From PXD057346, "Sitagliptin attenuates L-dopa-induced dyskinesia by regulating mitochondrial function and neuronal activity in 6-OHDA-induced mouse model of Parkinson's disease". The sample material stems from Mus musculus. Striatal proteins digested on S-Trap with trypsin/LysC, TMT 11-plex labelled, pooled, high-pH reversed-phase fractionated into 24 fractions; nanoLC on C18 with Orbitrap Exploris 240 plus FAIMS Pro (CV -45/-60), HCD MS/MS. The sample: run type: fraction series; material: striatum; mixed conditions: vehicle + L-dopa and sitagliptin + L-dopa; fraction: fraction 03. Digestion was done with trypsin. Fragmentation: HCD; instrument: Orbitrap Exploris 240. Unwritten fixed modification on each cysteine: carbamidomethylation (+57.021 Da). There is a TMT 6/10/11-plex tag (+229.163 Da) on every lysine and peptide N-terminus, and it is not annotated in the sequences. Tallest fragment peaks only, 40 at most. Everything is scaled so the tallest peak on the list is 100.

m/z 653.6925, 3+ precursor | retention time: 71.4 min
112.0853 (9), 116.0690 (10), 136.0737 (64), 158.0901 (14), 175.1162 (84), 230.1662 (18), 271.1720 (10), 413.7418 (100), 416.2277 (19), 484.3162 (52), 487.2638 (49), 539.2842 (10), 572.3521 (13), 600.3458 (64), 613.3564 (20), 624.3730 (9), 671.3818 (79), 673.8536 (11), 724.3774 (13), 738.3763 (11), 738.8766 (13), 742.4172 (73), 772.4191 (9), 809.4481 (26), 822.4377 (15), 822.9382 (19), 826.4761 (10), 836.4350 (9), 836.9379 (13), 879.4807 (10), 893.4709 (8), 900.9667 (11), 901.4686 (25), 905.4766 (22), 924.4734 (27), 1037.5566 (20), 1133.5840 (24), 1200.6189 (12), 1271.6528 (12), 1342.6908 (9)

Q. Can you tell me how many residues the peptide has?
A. The peptide is 16 residues long.

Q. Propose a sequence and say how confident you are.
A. GEALAAYLDGREPVLR 99%

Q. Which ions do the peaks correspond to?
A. 175.1162: y1+; 484.3162: y4+; 613.3564: y5+; 826.4761: y7+; 413.7418: y7++; 772.4191: y14++; 836.9379: y15++; 416.2277: b2+; 487.2638: b3+; 600.3458: b4+; 671.3818: b5+; 742.4172: b6+; 905.4766: b7+; 1133.5840: b9+; 673.8536: b11++; 738.3763: b12++; 836.4350: b14++; 158.0901: y1-NH3+; 271.1720: y2-NH3+; 809.4481: y7-NH3+; 924.4734: y8-NH3+; 1037.5566: y9-NH3+; 1200.6189: y10-NH3+; 1271.6528: y11-NH3+; 1342.6908: y12-NH3+; 572.3521: a4+; 112.0853: immonium R-NH3; 136.0737: immonium Y; 230.1662: cleaved tag; 738.8766: b12++ M+1

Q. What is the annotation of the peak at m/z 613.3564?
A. m/z 613.3564 is due to y5+, that is, the last 5 residues (EPVLR), charge 1+.

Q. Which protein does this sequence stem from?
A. Ras-interacting protein 1 (Rasip1, Q3U0S6), residues 525 to 540.